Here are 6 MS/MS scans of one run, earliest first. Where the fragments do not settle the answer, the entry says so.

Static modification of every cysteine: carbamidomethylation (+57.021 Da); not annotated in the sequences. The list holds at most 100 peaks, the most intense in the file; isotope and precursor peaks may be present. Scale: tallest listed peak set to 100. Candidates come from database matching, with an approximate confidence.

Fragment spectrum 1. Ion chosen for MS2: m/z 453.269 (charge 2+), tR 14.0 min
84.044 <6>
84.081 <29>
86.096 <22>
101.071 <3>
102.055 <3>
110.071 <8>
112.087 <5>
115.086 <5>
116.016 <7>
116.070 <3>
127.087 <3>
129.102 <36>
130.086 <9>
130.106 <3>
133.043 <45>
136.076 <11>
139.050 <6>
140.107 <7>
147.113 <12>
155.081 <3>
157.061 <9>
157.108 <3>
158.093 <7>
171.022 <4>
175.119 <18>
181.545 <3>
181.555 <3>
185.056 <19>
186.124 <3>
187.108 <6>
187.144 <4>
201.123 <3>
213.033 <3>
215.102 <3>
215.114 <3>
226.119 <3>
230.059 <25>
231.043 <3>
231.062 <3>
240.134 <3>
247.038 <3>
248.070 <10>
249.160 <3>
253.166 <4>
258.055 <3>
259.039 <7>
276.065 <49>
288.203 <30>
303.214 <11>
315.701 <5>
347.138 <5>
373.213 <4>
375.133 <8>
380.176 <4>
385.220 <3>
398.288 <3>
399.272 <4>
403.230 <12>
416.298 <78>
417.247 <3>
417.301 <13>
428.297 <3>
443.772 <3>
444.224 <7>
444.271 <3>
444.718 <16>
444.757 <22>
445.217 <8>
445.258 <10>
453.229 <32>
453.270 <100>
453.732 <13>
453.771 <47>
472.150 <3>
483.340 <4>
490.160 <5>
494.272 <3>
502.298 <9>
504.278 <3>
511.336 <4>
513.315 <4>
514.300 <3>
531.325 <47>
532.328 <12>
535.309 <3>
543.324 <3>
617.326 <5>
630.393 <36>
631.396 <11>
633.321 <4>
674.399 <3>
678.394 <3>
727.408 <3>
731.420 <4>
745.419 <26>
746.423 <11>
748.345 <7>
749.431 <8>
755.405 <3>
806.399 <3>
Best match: RAK(prop)VYGR
Reliability: low
Matched peaks: 112.087 Imm-R-17, 136.076 Imm-Y, 157.108 y1-18, 158.093 y1-17, 175.119 y1, 215.114 y2-17, 444.757 parent-17^2, 445.258 parent-17^2 13C, 453.270 parent^2, 453.771 parent^2 13C, 483.340 a4, 494.272 y4, 511.336 b4, 674.399 b5, 678.394 y5, 731.420 b6, 749.431 y6

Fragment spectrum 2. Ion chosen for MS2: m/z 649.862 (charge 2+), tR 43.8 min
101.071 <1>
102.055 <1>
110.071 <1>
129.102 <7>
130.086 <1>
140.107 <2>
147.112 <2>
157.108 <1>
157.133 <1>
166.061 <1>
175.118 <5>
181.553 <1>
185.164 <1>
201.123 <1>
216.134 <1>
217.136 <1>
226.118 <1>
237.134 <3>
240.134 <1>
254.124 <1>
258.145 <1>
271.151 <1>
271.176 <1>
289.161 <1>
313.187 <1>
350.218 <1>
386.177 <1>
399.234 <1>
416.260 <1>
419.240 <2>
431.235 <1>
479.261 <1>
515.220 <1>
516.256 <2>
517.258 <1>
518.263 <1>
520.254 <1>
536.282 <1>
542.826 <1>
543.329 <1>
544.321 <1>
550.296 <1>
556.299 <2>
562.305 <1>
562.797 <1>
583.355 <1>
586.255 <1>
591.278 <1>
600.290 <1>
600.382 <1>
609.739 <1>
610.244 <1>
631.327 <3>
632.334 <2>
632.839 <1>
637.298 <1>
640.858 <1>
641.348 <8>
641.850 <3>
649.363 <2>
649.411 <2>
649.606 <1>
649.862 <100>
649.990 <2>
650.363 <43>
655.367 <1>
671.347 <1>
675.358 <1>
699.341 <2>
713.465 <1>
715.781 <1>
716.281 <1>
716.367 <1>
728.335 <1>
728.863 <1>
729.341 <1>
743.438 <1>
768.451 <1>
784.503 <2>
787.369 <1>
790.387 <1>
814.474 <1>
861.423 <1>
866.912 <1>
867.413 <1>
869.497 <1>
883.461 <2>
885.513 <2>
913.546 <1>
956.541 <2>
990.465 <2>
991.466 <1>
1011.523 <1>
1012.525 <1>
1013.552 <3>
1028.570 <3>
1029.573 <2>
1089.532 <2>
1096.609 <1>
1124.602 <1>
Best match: NRDEAIK(prop)QLR
Reliability: high
Modifications: propionylation on K7; Elemental formula: C54H95N19O18; Calculated mass: 1297.7102 Da; Protein: Myosin-9 (MYH9, P35579)
Matched peaks: 101.071 Imm-Q, 102.055 Imm-E, 157.108 y1-18, 175.118 y1, 254.124 b2-17, 271.151 b2, 271.176 y2-17, 386.177 b3, 399.234 y3-17, 416.260 y3, 515.220 b4, 583.355 y4-17, 586.255 b5, 600.382 y4, 640.858 parent-18^2, 641.348 parent-17^2, 641.850 parent-17^2 13C, 649.862 parent^2, 650.363 parent^2 13C, 671.347 a6, 699.341 b6, 713.465 y5, 784.503 y6, 883.461 b7, 913.546 y7, 1011.523 b8, 1012.525 b8 13C, 1028.570 y8, 1029.573 y8 13C, 1096.609 a9, 1124.602 b9

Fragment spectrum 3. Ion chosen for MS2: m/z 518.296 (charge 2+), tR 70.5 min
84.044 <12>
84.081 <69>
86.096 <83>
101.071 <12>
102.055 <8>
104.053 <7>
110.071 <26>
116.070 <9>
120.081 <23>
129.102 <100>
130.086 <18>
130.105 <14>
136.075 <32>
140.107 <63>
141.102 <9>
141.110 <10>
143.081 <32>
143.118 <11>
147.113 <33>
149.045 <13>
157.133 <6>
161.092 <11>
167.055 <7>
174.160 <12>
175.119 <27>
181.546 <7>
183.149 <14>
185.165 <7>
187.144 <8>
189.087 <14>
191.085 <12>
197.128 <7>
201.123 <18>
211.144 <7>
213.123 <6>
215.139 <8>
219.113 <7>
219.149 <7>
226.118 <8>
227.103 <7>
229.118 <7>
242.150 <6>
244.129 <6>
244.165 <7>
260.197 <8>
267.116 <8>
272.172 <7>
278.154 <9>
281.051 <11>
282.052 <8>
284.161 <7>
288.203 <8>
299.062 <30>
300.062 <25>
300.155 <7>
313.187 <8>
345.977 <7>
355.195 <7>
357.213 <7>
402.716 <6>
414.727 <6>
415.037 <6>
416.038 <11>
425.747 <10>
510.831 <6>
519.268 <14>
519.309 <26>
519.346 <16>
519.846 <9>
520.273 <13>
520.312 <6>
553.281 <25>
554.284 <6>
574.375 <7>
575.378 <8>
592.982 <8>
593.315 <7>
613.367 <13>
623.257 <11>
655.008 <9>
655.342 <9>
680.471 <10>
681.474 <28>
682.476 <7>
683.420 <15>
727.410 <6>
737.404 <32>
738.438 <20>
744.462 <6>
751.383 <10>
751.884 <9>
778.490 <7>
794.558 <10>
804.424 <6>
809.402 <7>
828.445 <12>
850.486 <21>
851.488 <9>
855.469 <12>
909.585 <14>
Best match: none found

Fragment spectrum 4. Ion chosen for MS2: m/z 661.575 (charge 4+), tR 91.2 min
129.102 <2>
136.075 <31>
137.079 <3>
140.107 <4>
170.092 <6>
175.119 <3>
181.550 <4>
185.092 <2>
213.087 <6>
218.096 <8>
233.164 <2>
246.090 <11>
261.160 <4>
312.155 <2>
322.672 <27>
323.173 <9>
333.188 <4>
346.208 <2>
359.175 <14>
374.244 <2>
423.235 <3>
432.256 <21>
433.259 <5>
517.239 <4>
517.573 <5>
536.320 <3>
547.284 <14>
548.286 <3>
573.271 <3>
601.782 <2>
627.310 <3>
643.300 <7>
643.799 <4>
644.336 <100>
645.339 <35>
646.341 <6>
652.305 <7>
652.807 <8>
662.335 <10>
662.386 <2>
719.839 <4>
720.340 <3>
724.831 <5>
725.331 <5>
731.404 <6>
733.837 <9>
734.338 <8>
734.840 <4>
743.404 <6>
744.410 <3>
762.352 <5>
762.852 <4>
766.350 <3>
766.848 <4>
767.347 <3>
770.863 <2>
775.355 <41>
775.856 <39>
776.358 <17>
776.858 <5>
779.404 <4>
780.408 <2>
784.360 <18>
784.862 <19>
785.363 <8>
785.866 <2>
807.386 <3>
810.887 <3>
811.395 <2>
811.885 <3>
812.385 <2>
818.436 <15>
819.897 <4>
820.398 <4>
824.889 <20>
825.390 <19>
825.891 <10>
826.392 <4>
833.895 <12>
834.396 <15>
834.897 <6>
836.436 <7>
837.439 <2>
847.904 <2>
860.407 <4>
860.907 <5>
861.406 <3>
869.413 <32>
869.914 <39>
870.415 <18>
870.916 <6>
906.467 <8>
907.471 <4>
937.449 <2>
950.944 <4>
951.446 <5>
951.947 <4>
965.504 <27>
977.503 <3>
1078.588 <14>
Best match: K(prop)THIQDNHDGTYTVAYVPDVTGR
Reliability: low
Also possible: (prop)-KTHIQDNHDGTYTVAYVPDVTGR - very low
The fragments leave the site open.
Matched peaks (top candidate): 136.075 Imm-Y, 137.079 Imm-Y 13C, 175.119 y1, 185.092 int PD-28, 213.087 int PD, 312.155 int VPD, 322.672 y6^2, 323.173 y6^2 13C, 333.188 y3, 423.235 b3, 432.256 y4, 433.259 y4 13C, 536.320 b4, 547.284 y5, 548.286 y5 13C, 573.271 b9^2, 601.782 b10^2, 627.310 y6-17, 643.300 b11-18^2, 643.799 b11-18^2 13C, 644.336 y6, 645.339 y6 13C, 646.341 y6 13C2, 652.305 b11^2, 652.807 b11^2 13C, 724.831 b12-18^2, 725.331 b12-18^2 13C, 733.837 b12^2, 734.338 b12^2 13C, 734.840 b12^2 13C2, 743.404 y7, 744.410 y7 13C, 775.355 b13-18^2, 775.856 b13-18^2 13C, 776.358 b13-18^2 13C2, 776.858 b13-18^2 13C3, 779.404 b6, 780.408 b6 13C, 784.360 b13^2, 784.862 b13^2 13C, 785.363 b13^2 13C2, 785.866 b13^2 13C3, 807.386 y15^2, 824.889 b14-18^2, 825.390 b14-18^2 13C, 825.891 b14-18^2 13C2, 826.392 b14-18^2 13C3, 833.895 b14^2, 834.396 b14^2 13C, 834.897 b14^2 13C2, 860.407 b15-18^2, 860.907 b15-17^2, 861.406 b15-17^2 13C, 869.413 b15^2, 869.914 b15^2 13C, 870.415 b15^2 13C2, 870.916 b15^2 13C3, 906.467 y8, 907.471 y8 13C, 950.944 b16^2, 951.446 b16^2 13C, 951.947 b16^2 13C2, 977.503 y9

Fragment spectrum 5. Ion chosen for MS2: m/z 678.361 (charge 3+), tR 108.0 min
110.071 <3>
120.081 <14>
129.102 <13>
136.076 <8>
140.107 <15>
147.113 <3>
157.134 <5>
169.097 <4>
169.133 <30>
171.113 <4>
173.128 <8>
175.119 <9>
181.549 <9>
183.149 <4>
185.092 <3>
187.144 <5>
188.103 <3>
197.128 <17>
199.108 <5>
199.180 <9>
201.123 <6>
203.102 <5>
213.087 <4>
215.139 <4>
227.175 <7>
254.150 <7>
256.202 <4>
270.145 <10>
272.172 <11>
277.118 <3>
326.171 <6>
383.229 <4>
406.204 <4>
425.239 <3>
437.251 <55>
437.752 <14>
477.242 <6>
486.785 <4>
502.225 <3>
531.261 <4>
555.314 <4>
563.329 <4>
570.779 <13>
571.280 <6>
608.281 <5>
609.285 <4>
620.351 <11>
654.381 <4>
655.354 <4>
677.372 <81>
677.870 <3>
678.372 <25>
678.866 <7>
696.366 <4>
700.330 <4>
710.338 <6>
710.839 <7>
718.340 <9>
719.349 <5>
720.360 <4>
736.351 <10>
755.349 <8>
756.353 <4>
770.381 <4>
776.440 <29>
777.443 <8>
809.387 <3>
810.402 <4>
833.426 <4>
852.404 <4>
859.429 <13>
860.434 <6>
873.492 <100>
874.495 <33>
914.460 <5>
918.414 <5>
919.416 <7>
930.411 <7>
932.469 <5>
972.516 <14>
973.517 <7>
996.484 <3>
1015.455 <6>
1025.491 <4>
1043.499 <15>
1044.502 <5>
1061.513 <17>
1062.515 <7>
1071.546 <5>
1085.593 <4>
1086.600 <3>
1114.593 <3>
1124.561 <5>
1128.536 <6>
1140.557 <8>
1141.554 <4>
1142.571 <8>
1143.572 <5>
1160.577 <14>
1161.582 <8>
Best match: ETFEKTPVEVPVGGFK(prop)GR
Reliability: high
Modifications: propionylation on K16; Elemental formula: C93H145N23O28; Calculated mass: 2032.0629 Da; Protein: Plectin (PLEC, Q15149)
Matched peaks: 120.081 Imm-F, 169.133 int PV-28, 171.113 int TP-28, 175.119 y1, 197.128 int PV, 199.108 int TP, 203.102 a2, 213.087 b2-18, 254.150 int PVG, 277.118 int FE, 326.171 int PVE, 425.239 int PVEV, 437.251 y8^2, 437.752 y8^2 13C, 486.785 y9^2, 531.261 b9^2, 563.329 y4, 620.351 y5, 718.340 b6-18, 719.349 b6-18 13C, 736.351 b6, 776.440 y7, 777.443 y7 13C, 873.492 y8, 874.495 y8 13C, 914.460 b8-18, 932.469 b8, 1043.499 b9-18, 1044.502 b9-18 13C, 1061.513 b9, 1062.515 b9 13C, 1142.571 b10-18, 1143.572 b10-18 13C, 1160.577 b10, 1161.582 b10 13C

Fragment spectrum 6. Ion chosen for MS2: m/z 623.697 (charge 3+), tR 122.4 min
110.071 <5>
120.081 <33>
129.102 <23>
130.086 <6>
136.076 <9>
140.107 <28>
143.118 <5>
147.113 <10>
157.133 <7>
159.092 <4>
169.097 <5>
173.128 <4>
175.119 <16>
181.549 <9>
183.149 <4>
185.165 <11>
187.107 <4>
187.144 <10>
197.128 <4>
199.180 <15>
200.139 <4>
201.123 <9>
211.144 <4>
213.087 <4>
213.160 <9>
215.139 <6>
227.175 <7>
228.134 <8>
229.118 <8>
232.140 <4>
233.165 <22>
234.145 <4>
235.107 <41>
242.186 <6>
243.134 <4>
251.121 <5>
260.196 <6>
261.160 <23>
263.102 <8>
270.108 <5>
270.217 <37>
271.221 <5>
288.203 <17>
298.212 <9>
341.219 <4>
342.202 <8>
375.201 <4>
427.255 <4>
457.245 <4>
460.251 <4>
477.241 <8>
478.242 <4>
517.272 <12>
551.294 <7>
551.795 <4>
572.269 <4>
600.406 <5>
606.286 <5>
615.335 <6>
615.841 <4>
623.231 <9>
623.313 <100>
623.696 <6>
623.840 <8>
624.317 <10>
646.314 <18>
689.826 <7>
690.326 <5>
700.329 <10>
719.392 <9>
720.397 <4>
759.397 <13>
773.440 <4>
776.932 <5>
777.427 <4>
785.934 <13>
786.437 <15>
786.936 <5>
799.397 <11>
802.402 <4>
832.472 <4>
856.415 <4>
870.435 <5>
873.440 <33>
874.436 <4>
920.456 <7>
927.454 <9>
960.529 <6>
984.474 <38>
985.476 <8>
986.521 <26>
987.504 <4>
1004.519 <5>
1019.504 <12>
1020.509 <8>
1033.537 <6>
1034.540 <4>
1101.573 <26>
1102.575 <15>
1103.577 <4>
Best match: K(prop)IEVIKPGDLGVDLTSK as its M+1 isotope
Reliability: moderate
Matched peaks: 129.102 y1-18, 130.086 y1-17, 147.113 y1, 157.133 a1, 159.092 y3-18^2, 234.145 y2, 270.108 int PGD, 270.217 a2, 271.221 a2 13C, 298.212 b2, 342.202 int IEV, 427.255 b3, 551.294 y11^2, 551.795 y11^2 13C, 615.335 y12^2, 615.841 y12^2 13C, 719.392 y7, 720.397 y7 13C, 776.932 y15-18^2, 777.427 y15-18^2 13C, 785.934 y15^2, 786.437 y15^2 13C, 786.936 y15^2 13C2, 832.472 y8, 986.521 y10-18, 987.504 y10-17, 1004.519 y10, 1101.573 y11, 1102.575 y11 13C, 1103.577 y11 13C2

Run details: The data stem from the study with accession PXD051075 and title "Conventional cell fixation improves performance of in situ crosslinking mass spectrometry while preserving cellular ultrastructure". The study's record names Escherichia coli and Homo sapiens. The sample: strain: A549; material: cells; treatment: 4% formaldehyde fixation; dose: 1 mM labeling reagent; time: 30 min labeling; medium: Ham's F-12K with 10% FBS. The peptides come from proteins digested with trypsin. Spectra were acquired by HCD fragmentation; the instrument was Orbitrap Eclipse.